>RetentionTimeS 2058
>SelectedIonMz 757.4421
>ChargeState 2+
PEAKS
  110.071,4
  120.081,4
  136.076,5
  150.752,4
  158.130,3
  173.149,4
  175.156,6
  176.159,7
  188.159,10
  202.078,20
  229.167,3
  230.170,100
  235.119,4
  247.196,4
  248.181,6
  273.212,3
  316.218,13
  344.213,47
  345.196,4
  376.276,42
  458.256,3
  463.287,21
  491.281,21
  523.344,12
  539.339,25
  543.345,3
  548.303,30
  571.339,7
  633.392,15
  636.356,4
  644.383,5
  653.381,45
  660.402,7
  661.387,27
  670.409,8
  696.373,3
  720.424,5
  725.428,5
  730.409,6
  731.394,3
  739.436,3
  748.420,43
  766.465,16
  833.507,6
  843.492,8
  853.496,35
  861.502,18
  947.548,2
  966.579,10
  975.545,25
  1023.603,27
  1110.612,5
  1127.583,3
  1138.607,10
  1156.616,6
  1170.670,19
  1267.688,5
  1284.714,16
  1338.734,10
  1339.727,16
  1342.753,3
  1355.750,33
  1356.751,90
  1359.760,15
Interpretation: (tmt)-NFGLSINYK(tmt)
Assignment confidence: likely
Runners-up: (tmt)-NFGISINYK(tmt) [long shot]
These differ only by I and L, which have the same mass.
Observed mass: 1512.870 Da
Peak annotations, assuming the first: {"376.276": "y1+ +K(tmt)", "539.339": "y2+ +Y", "653.381": "y3+ +N", "766.465": "y4+ +I", "853.496": "y5+ +S", "966.579": "y6+ +L", "1023.603": "y7+ +G", "1170.670": "y8+ +F", "344.213": "b1+ +(tmt)-N", "491.281": "b2+ +F", "548.303": "b3+ +G", "661.387": "b4+ +L", "748.420": "b5+ +S", "861.502": "b6+ +I", "975.545": "b7+ +N", "1138.607": "b8+ +Y", "636.356": "y3-NH3+", "730.409": "b5-H2O+", "731.394": "b5-NH3+", "843.492": "b6-H2O+", "316.218": "a1+", "463.287": "a2+", "633.392": "a4+", "720.424": "a5+", "833.507": "a6+", "947.548": "a7+", "1110.612": "a8+", "120.081": "Imm-F", "136.076": "Imm-Y", "230.170": "cleaved tag"}

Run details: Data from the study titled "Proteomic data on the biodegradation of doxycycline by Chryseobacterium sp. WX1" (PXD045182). Organism(s): Chryseobacterium sp. P567. Experimental condition: strain: WX1; material: cells; time: 24 h; medium: doxycycline degradation medium. Proteolysis was carried out with trypsin. The measurements used Orbitrap Exploris 480 as the mass spectrometer and HCD for fragmentation.